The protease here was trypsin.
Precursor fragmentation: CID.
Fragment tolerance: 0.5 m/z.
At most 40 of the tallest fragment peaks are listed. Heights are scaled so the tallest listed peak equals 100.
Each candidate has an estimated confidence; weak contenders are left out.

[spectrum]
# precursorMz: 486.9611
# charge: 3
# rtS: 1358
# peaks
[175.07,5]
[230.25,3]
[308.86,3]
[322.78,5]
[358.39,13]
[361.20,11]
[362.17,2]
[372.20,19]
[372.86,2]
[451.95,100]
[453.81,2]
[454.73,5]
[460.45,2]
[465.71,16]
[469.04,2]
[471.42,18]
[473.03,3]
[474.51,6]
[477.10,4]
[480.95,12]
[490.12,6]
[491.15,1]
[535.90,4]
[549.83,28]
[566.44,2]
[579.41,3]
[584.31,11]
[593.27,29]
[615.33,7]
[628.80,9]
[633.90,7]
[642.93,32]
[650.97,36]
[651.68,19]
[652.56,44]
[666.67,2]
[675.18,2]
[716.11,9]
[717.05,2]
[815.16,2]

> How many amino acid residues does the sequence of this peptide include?
It contains 9 residues.

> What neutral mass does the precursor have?
Computed: 1457.861 Da. Method: (m/z − 1.00728) × 3.

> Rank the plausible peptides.
1. [+229.1629]-GK[+229.1629]VPEESVR | near certain, 99%

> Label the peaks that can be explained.
642.93 -> b8 2+, 593.27 -> b7 2+, 549.83 -> b6 2+, 372.20 -> b3 2+, 358.39 -> y6 2+, 480.95 -> precursor-H2O 3+, 361.20 -> y3, 584.31 -> b7-H2O 2+, 716.11 -> y6, 633.90 -> b8-H2O 2+, 490.12 -> y4, 175.07 -> y1, 322.78 -> b2 2+, 717.05 -> y6 iso1, 362.17 -> y3 iso1, 491.15 -> y4 iso1

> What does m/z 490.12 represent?
The annotation at m/z 490.12 is y4, which stands for the last 4 residues (ESVR), charge 1+.